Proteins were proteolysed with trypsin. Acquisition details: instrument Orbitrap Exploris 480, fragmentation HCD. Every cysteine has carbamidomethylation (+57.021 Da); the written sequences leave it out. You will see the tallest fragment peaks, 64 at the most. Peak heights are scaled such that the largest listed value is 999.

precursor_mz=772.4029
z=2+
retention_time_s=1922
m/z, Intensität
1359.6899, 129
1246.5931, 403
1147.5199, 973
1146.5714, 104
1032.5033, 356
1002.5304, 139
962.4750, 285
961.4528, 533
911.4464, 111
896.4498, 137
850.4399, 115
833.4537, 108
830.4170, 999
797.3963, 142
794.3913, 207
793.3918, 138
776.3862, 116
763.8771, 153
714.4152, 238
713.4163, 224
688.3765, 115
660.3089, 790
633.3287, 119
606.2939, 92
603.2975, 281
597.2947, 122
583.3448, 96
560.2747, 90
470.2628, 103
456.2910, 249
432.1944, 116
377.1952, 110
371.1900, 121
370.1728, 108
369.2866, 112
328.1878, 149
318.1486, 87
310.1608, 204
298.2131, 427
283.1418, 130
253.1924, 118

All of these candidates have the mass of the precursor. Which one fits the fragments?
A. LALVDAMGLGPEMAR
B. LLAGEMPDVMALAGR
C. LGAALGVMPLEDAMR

Option: A; peptide: LALVDAMGLGPEMAR.

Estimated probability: 99%
Interpreted peaks: 298.2131 b3; 328.1878 int LVD; 377.1952 y3; 583.3448 b6; 603.2975 y5; 660.3089 y6; 763.8771 precursor-NH3++; 830.4170 y8; 961.4528 y9; 1032.5033 y10; 1147.5199 y11; 1246.5931 y12; 1359.6899 y13
Likely also present: NPASYFLPQGSIITVNDGDEIHPGEVIAK, 4+, precursor 771.14. Ions: 283.1418 b3; 370.1728 b4; 713.4163 y7; 793.3918 b7